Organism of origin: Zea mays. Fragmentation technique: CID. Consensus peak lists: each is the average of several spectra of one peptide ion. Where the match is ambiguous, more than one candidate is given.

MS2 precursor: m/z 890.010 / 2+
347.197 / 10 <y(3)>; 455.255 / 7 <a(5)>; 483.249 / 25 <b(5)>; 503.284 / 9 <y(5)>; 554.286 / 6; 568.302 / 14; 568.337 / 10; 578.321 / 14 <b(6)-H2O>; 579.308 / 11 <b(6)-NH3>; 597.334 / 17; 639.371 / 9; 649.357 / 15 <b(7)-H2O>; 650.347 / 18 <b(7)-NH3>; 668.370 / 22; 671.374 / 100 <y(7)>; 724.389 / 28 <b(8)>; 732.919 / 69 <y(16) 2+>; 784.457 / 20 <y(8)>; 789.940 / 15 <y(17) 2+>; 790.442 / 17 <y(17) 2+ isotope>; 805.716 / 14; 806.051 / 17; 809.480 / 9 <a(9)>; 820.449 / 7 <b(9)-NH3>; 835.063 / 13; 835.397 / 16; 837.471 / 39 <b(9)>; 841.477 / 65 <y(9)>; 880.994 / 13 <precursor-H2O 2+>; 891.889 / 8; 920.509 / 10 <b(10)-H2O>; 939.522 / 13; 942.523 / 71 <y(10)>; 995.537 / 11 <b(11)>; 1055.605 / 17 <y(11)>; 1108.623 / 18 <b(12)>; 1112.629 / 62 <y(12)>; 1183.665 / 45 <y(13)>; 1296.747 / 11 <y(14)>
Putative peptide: VTNPALAGLTGLPAGVTAR (almost certain, 99%)
Molecular formula: C78H135N23O24